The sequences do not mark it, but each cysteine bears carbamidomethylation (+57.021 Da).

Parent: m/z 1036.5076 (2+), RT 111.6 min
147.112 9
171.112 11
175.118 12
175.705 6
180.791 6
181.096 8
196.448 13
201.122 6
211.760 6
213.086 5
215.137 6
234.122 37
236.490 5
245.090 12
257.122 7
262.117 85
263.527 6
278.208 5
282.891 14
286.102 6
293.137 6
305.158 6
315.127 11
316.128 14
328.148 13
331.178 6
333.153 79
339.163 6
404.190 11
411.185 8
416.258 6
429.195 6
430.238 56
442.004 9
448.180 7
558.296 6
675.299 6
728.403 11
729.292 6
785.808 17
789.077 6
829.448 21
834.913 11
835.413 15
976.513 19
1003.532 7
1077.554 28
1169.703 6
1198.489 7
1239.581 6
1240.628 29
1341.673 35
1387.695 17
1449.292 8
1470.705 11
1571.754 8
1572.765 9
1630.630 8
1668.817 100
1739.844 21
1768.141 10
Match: NFAAPTETYTFTGLQPGTR
Conf.: 99%
Modified residues: none | Calculated mass: 2071.0011 Da | Share of listed intensity explained: 69% | Backbone bonds with an ion: 14 of 18 | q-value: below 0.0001 | From protein: Fibronectin (FN1, A0A671XN03) | Position in protein: 1936-1954 | Order taken from the database: N1-F2, G13-L14, P16-T18
Fragment matches:
147.112 9 n/a
171.112 11 internal GL
175.118 12 y1+
175.705 6 n/a
180.791 6 n/a
181.096 8 n/a
196.448 13 n/a
201.122 6 n/a
211.760 6 n/a
213.086 5 n/a
215.137 6 n/a
234.122 37 a2+
236.490 5 n/a
245.090 12 b2-NH3+
257.122 7 n/a
262.117 85 b2+
263.527 6 n/a
278.208 5 n/a
282.891 14 n/a
286.102 6 n/a
293.137 6 n/a
305.158 6 a3+
315.127 11 n/a
316.128 14 b3-NH3+
328.148 13 internal PTE
331.178 6 n/a
333.153 79 b3+
339.163 6 n/a
404.190 11 b4+
411.185 8 n/a
416.258 6 n/a
429.195 6 internal PTET
430.238 56 y4+
442.004 9 n/a
448.180 7 n/a
558.296 6 y5+
675.299 6 n/a
728.403 11 y7+
729.292 6 n/a
785.808 17 n/a
789.077 6 n/a
829.448 21 y8+
834.913 11 y15++
835.413 15 y15++ iso1
976.513 19 y9+
1003.532 7 n/a
1077.554 28 y10+
1169.703 6 n/a
1198.489 7 n/a
1239.581 6 n/a
1240.628 29 y11+
1341.673 35 y12+
1387.695 17 n/a
1449.292 8 n/a
1470.705 11 y13+
1571.754 8 y14+
1572.765 9 y14+ iso1
1630.630 8 n/a
1668.817 100 y15+
1739.844 21 n/a
1768.141 10 n/a

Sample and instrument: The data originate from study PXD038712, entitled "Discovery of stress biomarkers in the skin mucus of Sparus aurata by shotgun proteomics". The sample analysed here came from Sparus aurata. Recorded for this sample: material: skin mucus; treatment: hypoxia. The proteins had been digested by trypsin. Measurements were performed with Q Exactive as the instrument.